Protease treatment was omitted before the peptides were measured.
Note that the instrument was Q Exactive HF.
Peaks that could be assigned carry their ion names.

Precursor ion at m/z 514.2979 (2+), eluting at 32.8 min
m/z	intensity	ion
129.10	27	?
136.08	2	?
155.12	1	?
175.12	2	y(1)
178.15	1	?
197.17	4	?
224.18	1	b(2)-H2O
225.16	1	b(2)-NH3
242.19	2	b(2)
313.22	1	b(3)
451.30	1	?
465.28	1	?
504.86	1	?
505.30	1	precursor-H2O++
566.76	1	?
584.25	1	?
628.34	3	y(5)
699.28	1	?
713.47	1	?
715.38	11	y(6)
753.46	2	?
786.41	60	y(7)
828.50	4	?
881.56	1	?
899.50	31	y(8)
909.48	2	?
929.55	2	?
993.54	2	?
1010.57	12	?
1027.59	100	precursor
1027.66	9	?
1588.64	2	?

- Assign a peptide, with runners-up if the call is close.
  KIASNPLER
Confidence: 99%

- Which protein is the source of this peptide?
  Protein TASOR (TASOR, Q9UK61), residues 1110 to 1118.

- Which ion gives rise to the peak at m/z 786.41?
  m/z 786.41 is labelled y(7), which refers to the last 7 residues (ASNPLER), charge 1+.